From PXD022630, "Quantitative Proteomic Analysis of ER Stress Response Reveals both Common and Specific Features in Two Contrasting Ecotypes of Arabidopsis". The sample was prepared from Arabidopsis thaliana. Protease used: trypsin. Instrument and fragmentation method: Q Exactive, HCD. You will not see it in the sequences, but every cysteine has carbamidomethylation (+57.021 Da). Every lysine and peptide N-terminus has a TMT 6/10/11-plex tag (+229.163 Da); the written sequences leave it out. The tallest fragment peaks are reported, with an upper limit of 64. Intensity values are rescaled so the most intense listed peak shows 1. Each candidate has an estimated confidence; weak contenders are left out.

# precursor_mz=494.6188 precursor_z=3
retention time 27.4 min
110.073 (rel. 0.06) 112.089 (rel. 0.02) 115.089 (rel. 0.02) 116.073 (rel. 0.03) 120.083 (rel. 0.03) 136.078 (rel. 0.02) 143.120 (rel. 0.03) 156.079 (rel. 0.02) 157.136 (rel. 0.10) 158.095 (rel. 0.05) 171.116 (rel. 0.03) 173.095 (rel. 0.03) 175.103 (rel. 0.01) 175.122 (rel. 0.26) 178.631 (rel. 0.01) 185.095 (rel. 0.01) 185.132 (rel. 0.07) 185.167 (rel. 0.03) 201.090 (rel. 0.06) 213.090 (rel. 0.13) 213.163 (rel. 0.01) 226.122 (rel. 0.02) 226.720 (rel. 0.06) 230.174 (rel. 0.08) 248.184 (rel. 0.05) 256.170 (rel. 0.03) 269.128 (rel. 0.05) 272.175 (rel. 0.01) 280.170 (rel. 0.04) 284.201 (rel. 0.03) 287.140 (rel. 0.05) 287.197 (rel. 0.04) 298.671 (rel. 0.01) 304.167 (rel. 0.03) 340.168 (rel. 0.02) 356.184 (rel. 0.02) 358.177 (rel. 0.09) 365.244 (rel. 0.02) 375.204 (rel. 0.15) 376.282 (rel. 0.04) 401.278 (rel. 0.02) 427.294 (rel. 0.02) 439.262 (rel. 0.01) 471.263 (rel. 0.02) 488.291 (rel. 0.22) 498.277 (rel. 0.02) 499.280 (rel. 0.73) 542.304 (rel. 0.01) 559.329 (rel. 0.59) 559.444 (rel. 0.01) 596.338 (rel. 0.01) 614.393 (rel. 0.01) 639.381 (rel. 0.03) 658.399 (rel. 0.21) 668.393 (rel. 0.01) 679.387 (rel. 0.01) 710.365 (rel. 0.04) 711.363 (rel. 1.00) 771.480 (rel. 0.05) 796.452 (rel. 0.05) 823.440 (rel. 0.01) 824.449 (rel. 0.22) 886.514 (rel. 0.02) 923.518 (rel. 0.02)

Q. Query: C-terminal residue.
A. Residue: arginine (R).

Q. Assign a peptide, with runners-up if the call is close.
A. GPDPDLVAIAER (99%)

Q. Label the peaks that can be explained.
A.
y1	175.12
y2	304.17
y3	375.20
y4	488.29
y5	559.33
y5^2	280.17
y6	658.40
y7	771.48
y8	886.51
b1	287.20
b3	499.28
b4	596.34
b5	711.36
b6	824.45
b7	923.52
y1-NH3	158.10
y2-NH3	287.14
y3-NH3	358.18
y4-NH3	471.26
y5-NH3	542.30
a6	796.45
int(VA-CO)	143.12
int(AI-CO)	157.14
int(VA)	171.12
int(AE-CO)	173.10
int(PD-CO)	185.10
int(AI)	185.13
int(LV-CO)	185.17
int(AE)	201.09
int(PD)	213.09
int(LV)	213.16
int(AIA)	256.17
int(LVA)	284.20
imm. R-NH3	112.09
intact tag	230.17

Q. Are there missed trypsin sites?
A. None were missed.

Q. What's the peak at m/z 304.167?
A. m/z 304.167 is labelled y2, which refers to the last 2 residues (ER), charge 1+.